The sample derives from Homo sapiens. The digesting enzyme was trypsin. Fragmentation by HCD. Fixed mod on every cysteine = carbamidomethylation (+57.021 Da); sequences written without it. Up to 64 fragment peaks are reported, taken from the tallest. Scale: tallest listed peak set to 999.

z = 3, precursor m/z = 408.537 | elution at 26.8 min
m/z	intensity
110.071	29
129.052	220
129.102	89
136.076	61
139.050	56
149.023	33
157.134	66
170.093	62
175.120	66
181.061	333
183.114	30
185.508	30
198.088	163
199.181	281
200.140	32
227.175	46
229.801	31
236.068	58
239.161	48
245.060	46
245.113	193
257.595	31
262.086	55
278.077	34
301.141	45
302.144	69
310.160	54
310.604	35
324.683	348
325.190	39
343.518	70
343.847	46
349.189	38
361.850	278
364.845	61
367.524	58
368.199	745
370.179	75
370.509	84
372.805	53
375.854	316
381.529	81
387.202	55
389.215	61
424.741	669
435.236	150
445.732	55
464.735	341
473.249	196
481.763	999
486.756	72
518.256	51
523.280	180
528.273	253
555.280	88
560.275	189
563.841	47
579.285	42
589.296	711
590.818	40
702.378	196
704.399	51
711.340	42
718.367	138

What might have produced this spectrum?
NM[+15.9949]NLSGRPYR
How sure: high

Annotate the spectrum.
175.120: y1+
435.236: y3+
324.683: y5++
368.199: y6++
424.741: y7++
481.763: y8++
555.280: y9++
262.086: b2+
718.367: y6-NH3+
473.249: y8-NH3++
523.280: y9-CH4SO++
198.088: b2-CH4SO+
245.060: b2-NH3+
387.202: precursor-CH4SO+++
136.076: imm(Y)